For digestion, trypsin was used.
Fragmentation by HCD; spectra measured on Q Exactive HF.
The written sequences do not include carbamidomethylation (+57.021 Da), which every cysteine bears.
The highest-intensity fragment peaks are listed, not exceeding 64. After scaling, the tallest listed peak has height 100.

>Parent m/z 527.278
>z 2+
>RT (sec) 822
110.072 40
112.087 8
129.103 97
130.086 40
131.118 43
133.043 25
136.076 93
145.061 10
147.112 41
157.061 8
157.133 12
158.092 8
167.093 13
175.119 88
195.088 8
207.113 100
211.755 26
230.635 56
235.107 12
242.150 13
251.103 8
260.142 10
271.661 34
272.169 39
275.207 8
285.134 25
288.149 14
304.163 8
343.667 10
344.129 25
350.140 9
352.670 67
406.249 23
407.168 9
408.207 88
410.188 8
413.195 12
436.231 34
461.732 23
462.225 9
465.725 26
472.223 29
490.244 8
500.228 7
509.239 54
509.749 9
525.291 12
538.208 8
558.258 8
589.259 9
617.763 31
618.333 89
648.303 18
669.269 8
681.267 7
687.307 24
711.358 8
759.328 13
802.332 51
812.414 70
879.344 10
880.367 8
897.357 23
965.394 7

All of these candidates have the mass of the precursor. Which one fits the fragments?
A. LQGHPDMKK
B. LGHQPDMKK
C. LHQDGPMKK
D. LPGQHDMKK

Answer: A, LQGHPDMKK. Number of matched b and y ions: 8 for A, 6 for B, 4 for C and 4 for D.

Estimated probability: 99%
Fragment annotation: immonium H (110.072), y(1)-H2O+ (129.103), y(1)-NH3+ (130.086), y(1)+ (147.112), b(2)+ (242.150), y(2)+ (275.207), int PDM (344.129), y(3)+ (406.249), int GHPD (407.168), b(4)+ (436.231), y(8)-H2O++ (461.732), y(8)-NH3++ (462.225), int PDMK (472.223), y(5)+ (618.333), b(6)+ (648.303), y(7)+ (812.414)